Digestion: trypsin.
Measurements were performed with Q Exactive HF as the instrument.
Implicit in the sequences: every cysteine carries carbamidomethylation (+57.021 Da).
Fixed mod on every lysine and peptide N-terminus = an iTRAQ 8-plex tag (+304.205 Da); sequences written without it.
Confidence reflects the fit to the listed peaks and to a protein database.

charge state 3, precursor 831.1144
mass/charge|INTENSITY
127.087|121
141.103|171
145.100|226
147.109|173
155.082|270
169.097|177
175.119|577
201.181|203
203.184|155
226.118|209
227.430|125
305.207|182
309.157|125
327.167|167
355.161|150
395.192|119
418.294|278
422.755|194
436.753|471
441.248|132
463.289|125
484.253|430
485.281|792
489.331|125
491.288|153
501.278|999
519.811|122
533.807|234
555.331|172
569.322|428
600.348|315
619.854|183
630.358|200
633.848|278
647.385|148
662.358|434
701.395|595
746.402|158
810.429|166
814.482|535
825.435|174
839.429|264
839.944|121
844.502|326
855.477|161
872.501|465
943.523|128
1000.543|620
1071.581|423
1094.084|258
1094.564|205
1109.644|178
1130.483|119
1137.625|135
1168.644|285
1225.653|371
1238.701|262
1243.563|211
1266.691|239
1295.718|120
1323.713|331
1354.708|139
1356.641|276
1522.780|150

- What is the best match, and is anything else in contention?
  WRPQPPAEGPAGELTVPGTAR, 99%

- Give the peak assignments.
  175.119: y1, 501.278: y5, 600.348: y6, 701.395: y7, 814.482: y8, 943.523: y9, 1000.543: y10, 1071.581: y11, 1168.644: y12, 1225.653: y13, 1354.708: y14, 1522.780: y16, 810.429: y17++, 491.288: b1, 647.385: b2, 872.501: b4, 436.753: b4++, 485.281: b5++, 533.807: b6++, 1137.625: b7, 569.322: b7++, 1266.691: b8, 633.848: b8++, 1323.713: b9, 662.358: b9++, 746.402: b11++, 839.429: b13++, 484.253: y5-NH3, 630.358: b2-NH3, 855.477: b4-NH3, 463.289: a1, 1109.644: a7, 1238.701: a8, 1295.718: a9, 825.435: prec-NH3+++, 127.087: internal GP-CO, 141.103: internal PA-CO, 155.082: internal GP, 169.097: internal PA, 226.118: internal PQ, 327.167: internal PGTA, 355.161: internal PAEG, 395.192: internal PPAE